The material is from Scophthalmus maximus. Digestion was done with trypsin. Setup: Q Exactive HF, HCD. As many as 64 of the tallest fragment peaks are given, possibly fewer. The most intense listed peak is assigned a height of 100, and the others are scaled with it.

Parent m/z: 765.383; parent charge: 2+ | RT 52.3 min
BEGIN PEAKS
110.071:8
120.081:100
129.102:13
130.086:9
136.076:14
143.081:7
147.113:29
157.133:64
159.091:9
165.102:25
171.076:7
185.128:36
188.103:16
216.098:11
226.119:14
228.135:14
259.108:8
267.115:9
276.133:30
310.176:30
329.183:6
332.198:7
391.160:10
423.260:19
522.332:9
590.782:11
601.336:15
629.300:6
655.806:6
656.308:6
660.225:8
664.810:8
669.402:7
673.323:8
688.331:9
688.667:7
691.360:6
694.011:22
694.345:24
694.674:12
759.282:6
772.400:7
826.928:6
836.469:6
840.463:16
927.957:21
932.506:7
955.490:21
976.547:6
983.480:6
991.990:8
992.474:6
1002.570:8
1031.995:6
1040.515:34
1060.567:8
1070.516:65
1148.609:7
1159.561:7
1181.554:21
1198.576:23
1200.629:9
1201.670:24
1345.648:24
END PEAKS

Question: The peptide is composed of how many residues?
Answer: Peptide length = 13 residues.

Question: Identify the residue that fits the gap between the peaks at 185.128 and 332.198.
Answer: The residue mass of phenylalanine (F) is 147.068, which matches the gap of 147.070.

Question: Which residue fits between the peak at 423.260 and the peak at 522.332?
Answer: Observed 99.072, residue mass 99.068, matched to valine (V).

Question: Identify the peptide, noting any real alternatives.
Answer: AIFQDDGNFVIYK
Chance of being right: 99%

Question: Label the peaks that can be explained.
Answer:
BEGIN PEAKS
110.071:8 [n/a]
120.081:100 [immonium F]
129.102:13 [y(1)-H2O]
130.086:9 [y(1)-NH3]
136.076:14 [immonium Y]
143.081:7 [n/a]
147.113:29 [y(1)]
157.133:64 [a(2)]
159.091:9 [n/a]
165.102:25 [n/a]
171.076:7 [n/a]
185.128:36 [b(2)]
188.103:16 [n/a]
216.098:11 [n/a]
226.119:14 [n/a]
228.135:14 [n/a]
259.108:8 [n/a]
267.115:9 [n/a]
276.133:30 [int FQ]
310.176:30 [y(2)]
329.183:6 [n/a]
332.198:7 [b(3)]
391.160:10 [int FQD]
423.260:19 [y(3)]
522.332:9 [y(4)]
590.782:11 [y(10)-H2O(2+)]
601.336:15 [n/a]
629.300:6 [n/a]
655.806:6 [n/a]
656.308:6 [n/a]
660.225:8 [n/a]
664.810:8 [y(11)-NH3(2+)]
669.402:7 [y(5)]
673.323:8 [y(11)(2+)]
688.331:9 [n/a]
688.667:7 [n/a]
691.360:6 [n/a]
694.011:22 [n/a]
694.345:24 [n/a]
694.674:12 [n/a]
759.282:6 [n/a]
772.400:7 [n/a]
826.928:6 [n/a]
836.469:6 [n/a]
840.463:16 [y(7)]
927.957:21 [n/a]
932.506:7 [n/a]
955.490:21 [y(8)]
976.547:6 [n/a]
983.480:6 [n/a]
991.990:8 [n/a]
992.474:6 [n/a]
1002.570:8 [n/a]
1031.995:6 [n/a]
1040.515:34 [n/a]
1060.567:8 [n/a]
1070.516:65 [y(9)]
1148.609:7 [n/a]
1159.561:7 [n/a]
1181.554:21 [y(10)-NH3]
1198.576:23 [y(10)]
1200.629:9 [n/a]
1201.670:24 [n/a]
1345.648:24 [y(11)]
END PEAKS

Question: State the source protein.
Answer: Bulb-type lectin domain-containing protein (LOC124849882, A0A8D3CTD7), residues 44 to 56; number of other genes with the same peptide: 1.

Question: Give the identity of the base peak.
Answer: At m/z 120.081 the ion is immonium F, which denotes the immonium ion of phenylalanine.